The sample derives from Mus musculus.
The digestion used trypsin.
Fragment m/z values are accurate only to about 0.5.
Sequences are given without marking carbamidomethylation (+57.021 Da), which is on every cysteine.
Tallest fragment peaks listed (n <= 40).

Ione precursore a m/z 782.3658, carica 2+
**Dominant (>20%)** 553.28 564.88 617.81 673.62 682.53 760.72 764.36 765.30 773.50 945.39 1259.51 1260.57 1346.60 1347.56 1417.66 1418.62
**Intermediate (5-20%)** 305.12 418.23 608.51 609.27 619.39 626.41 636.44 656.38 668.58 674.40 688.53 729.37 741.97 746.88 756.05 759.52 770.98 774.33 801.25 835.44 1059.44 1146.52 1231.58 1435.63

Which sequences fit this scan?
AEEENRSENSLSAK
ID confidence: high

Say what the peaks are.
  305.12 y3
  418.23 y4
  553.28 y10^2+
  617.81 y11^2+
  619.39 y6
  682.53 y12^2+
  729.37 b6
  746.88 y13^2+
  773.50 precursor-18^2+
  835.44 y8
  945.39 b8
  1059.44 b9
  1146.52 b10
  1231.58 a11
  1259.51 b11
  1260.57 b11 iso1
  1346.60 b12
  1347.56 b12 iso1
  1417.66 b13
  1418.62 b13 iso1

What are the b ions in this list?
b6, b8, b9, b10, b11, b12 and b13.